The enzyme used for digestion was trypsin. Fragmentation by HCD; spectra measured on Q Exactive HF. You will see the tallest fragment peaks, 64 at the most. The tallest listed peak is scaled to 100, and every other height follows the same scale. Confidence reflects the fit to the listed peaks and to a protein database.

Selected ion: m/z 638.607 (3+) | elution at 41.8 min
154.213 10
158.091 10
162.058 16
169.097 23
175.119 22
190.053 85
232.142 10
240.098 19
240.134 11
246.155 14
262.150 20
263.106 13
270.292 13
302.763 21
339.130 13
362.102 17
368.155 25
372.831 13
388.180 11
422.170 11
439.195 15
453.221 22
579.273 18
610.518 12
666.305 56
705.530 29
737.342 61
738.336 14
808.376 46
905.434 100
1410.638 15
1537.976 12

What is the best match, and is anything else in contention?
(+42.01)-M(+15.99)DGPSTSSSTPAASTSESR (0.99)

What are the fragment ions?
175.119	y1
262.150	y2
579.273	y5
666.305	y6
737.342	y7
808.376	y8
905.434	y9
453.221	y9²⁺
190.053	b1
362.102	b3
158.091	y1-NH3
162.058	a1
169.097	int. PA
240.134	int. PAA

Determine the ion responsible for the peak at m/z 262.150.
m/z: 262.150 | Ion: y2 | Description: the last 2 residues (SR), charge 1+